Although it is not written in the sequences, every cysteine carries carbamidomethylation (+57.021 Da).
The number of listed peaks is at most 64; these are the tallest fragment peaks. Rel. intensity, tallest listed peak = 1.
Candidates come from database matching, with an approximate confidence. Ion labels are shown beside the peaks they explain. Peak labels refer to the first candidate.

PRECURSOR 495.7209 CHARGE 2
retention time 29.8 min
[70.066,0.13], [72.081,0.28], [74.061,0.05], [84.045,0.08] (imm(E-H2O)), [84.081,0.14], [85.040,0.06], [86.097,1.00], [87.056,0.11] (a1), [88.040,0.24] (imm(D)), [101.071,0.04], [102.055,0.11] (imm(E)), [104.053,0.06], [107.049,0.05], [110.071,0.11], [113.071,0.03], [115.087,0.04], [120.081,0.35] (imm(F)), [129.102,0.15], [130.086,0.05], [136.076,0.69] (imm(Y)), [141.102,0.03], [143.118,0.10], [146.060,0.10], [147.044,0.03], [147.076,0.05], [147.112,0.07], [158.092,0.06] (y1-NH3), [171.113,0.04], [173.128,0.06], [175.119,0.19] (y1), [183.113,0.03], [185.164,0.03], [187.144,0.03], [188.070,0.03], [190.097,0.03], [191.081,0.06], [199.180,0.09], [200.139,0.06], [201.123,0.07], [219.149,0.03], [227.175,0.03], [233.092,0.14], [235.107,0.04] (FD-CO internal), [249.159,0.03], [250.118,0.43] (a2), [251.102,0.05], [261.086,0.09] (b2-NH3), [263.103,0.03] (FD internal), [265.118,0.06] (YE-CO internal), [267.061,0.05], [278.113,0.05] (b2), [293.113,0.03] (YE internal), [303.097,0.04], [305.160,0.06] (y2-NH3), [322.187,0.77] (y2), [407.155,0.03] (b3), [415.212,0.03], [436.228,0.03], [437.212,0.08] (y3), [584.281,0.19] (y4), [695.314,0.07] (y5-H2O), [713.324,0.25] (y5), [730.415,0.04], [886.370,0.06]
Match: NYEFDFR
Match confidence: 99%
PTMs: none | Formula: C46H59N11O14 | Theoretical neutral mass: 989.4243 Da | Precursor mass error: +3.0 ppm | Intensity explained: 53% | Bonds covered: 5 of 6 | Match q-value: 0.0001 | Measured neutral mass: 989.427 Da

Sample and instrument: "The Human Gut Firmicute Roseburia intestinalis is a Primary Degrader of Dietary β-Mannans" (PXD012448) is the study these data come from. The analysed material came from Roseburia intestinalis L1-82. Sample conditions: strain: L1-82; genome: PRJNA30005; medium: YCFA with 0.5% glucose; time: mid-exponential phase. The enzyme used for digestion was trypsin. Acquired on Q Exactive with HCD.